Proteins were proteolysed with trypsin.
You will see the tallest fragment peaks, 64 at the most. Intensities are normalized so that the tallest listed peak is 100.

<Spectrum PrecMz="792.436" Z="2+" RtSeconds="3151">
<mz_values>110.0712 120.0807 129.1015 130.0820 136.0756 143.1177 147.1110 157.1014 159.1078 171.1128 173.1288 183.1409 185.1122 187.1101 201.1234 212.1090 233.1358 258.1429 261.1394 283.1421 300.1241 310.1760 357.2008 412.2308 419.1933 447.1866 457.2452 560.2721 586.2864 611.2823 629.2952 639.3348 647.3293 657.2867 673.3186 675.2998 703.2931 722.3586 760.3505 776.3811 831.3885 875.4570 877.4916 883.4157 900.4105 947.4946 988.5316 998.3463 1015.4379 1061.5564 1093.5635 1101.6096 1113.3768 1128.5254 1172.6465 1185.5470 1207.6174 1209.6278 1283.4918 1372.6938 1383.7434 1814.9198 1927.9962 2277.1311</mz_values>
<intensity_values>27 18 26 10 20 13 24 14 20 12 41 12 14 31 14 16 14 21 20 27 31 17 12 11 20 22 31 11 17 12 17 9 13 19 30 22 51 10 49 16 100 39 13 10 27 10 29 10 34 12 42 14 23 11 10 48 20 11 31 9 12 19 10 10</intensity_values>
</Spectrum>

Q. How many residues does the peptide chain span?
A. 15 residues in total.

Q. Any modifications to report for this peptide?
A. No, none to report.

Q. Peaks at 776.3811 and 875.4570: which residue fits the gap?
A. The residue matching the gap of 99.0759 is valine (V), residue mass 99.0684.

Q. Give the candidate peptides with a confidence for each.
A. SIPNALLVELNDGTK (prob. 99%)

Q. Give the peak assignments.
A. 147.1110 is y1, 647.3293 is y6, 776.3811 is y7, 875.4570 is y8, 988.5316 is y9, 1101.6096 is y10, 1172.6465 is y11, 1383.7434 is y13, 201.1234 is b2, 129.1015 is y1-H2O, 173.1288 is a2

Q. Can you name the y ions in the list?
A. y1, y6, y7, y8, y9, y10, y11 and y13.

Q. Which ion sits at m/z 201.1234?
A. m/z 201.1234 is assigned as b2, that is, the first 2 residues (SI), charge 1+.

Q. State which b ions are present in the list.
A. b2.

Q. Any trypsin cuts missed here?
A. None present.